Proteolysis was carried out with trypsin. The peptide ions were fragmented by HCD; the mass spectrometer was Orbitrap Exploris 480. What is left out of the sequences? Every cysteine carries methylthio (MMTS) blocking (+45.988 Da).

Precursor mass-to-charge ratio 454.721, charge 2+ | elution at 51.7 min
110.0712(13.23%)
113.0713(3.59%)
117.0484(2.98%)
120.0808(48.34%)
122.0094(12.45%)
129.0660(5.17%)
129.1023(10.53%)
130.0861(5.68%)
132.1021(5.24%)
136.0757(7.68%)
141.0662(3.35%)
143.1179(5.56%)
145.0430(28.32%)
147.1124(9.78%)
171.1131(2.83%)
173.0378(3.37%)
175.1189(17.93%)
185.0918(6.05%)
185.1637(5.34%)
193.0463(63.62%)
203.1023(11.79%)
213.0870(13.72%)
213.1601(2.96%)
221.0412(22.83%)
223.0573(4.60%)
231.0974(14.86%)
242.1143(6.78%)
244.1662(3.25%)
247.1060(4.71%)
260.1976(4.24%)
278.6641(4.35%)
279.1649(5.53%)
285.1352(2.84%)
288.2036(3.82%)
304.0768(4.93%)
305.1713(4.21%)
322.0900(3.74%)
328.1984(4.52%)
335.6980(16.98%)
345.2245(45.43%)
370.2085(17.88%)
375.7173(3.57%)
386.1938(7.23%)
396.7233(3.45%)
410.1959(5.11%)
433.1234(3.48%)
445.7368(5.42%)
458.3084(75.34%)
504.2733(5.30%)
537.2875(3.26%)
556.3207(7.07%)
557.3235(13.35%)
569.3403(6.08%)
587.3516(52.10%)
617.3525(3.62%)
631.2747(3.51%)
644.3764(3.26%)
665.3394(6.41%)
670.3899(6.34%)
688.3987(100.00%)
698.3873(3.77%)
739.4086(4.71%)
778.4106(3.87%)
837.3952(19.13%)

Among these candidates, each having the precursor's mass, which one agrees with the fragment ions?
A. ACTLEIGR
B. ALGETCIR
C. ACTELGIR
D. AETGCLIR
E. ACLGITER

The answer is C. Matches among the b and y ions: 7 for A, 3 for B, 9 for C, 3 for D and 4 for E.

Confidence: 0.99
Interpreted peaks:
internal-LG-CO	143.12
internal-LG	171.11
y1	175.12
a2	193.05
internal-TE-CO	203.10
internal-TE-H2O	213.09
b2	221.04
internal-TE	231.10
y2	288.20
b3-H2O	304.08
b3	322.09
y3-NH3	328.20
y6-H2O^2	335.70
y3	345.22
y7-H2O^2	410.20
b4-H2O	433.12
y4	458.31
y5-H2O	569.34
y5	587.35
y6-H2O	670.39
y6	688.40
y7	837.40